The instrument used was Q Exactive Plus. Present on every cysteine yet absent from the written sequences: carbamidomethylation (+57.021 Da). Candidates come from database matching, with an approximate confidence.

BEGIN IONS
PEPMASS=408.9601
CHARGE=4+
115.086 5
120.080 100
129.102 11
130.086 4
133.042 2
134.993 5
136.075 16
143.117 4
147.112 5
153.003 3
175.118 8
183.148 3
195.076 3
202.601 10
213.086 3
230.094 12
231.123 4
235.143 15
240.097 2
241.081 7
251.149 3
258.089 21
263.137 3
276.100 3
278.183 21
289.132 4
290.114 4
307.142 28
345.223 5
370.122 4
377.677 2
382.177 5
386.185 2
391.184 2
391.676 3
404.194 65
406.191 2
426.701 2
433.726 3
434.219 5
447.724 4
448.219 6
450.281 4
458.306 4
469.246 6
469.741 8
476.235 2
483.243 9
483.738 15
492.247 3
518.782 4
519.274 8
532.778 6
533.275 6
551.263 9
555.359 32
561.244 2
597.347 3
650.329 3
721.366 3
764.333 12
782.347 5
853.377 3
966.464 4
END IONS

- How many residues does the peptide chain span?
  The peptide has 13 residues.

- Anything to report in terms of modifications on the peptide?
  No modifications to list.

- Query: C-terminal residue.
  Lysine, i.e. K.

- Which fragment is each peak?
  120.080  imm. F
129.102  y1-H2O+
130.086  y1-NH3+
133.042  imm. C(cam)
147.112  y1+
202.601  y3++
230.094  internal PC-CO
240.097  b2-H2O+
241.081  b2-NH3+
251.149  internal HI
258.089  internal PC
289.132  y2-H2O+
290.114  y2-NH3+
307.142  y2+
370.122  b3-NH3+
386.185  y3-H2O+
391.184  b6-H2O++
391.676  b6-NH3++
404.194  y3+
447.724  b7-H2O++
448.219  b7-NH3++
450.281  internal KHIA
483.243  b8-H2O++
483.738  b8-NH3++
492.247  b8++
532.778  b9-H2O++
533.275  b9-H2O++ iso1
551.263  y4+
650.329  y5+
721.366  y6+
782.347  b6-NH3+
966.464  b8-NH3+

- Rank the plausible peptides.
  QEEFKHIAVFPCK, 0.99

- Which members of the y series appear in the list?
  y1, y2, y3, y4, y5 and y6.

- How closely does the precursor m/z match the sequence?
  The error is -1.0 ppm relative to the theoretical m/z of 408.9605.